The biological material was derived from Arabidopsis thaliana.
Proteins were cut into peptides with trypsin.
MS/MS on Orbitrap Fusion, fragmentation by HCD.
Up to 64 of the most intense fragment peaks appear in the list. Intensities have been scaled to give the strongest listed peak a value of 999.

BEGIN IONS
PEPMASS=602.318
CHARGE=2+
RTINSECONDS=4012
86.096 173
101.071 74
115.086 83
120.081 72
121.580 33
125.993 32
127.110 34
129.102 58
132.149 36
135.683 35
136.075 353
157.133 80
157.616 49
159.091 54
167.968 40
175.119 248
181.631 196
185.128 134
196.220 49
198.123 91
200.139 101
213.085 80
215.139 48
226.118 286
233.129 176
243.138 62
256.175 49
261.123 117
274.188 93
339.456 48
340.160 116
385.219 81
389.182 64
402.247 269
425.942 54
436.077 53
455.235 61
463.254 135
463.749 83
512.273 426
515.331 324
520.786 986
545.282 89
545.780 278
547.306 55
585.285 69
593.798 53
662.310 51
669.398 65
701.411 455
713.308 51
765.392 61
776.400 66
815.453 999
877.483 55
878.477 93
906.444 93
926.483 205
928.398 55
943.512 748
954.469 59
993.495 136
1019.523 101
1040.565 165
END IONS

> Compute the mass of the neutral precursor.
Evaluating 2 × (m/z − 1.00728) gives 1202.621 Da.

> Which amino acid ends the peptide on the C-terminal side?
R (arginine).

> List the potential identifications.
{"YPQNWIQVR": "99%"}

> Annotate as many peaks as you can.
175.12 y1, 274.19 y2, 402.25 y3, 515.33 y4, 701.41 y5, 815.45 y6, 943.51 y7, 1040.57 y8, 520.79 y8^2, 261.12 b2, 389.18 b3, 256.18 y2-18, 385.22 y3-17, 926.48 y7-17, 463.75 y7-17^2, 512.27 y8-17^2, 233.13 a2, 593.80 p-17^2, 198.12 PQ-28 internal, 226.12 PQ internal, 340.16 PQN internal, 86.10 imm(L/I), 101.07 imm(Q), 136.08 imm(Y), 159.09 imm(W)

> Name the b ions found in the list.
b2 and b3.

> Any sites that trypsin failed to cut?
No.

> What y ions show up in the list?
y1, y2, y3, y4, y5, y6, y7 and y8.

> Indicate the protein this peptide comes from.
PsbP domain-containing protein 1, chloroplastic (PPD1, O23403), residues 123 to 131; number of other genes with the same peptide: 1.